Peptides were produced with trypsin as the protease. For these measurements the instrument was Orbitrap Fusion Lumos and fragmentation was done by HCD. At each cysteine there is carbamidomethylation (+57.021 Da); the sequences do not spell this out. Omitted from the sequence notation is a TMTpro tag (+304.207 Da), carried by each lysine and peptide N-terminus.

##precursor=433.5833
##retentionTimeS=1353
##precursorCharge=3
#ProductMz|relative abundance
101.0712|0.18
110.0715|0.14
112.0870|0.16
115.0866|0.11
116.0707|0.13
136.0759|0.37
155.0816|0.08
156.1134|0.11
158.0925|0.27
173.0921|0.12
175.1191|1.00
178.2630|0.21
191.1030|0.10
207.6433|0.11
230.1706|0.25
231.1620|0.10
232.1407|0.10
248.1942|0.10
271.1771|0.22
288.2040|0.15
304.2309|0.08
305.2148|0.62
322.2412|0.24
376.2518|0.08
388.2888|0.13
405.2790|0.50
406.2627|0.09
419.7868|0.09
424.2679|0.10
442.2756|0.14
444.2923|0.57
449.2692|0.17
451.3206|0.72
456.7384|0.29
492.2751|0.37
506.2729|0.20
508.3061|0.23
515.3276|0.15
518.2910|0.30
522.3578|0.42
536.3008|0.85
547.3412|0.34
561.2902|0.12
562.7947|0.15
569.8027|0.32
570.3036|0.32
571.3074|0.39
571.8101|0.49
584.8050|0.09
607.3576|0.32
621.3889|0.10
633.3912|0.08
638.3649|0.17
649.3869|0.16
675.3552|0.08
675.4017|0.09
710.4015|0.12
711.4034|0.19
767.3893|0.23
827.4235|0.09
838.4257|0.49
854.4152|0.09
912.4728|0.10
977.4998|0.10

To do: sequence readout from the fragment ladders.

Precursor m/z = 433.5833, charge = 3+, neutral mass = 1297.728 Da.

y ions read from the C-terminal end; the starting point is water plus a proton (19.018):
y1 175.1191: +156.1013 = R
y2 288.2040: +113.0849 = L/I
y(n) 444.2923: +156.0883 = tentatively R, or G + V, order unknown
y(n) 607.3576: +163.0653 = Y
y(n) 767.3893: +160.0317 = C(+57.02)
y(n) 838.4257: +71.0364 = A
From the final y ion to the full peptide (MH+): 460.31 = R with the terminal +304.21

The steps fix RACY[156.0883]LR, where a mass stands for residues that they leave open. Mass does not tell L from I, so L stands for either.

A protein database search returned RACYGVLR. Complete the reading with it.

156.0883: GV, 156.090 by calculation
The whole peptide comes to 1297.725 Da, against 1297.728 measured.

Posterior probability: 99%
Identified fragments: {"imm(R-NH3)": 112.09, "imm(Y)": 136.08, "y1-NH3": 158.09, "y1": 175.12, "b1++": 231.16, "y2-NH3": 271.18, "y2": 288.20, "cleaved tag": 305.21, "y4": 444.29, "b5++": 456.74, "b6++": 506.27, "b2-NH3": 515.33, "y5": 607.36, "b3-NH3": 675.36, "y6": 767.39, "y7": 838.43, "b5": 912.47}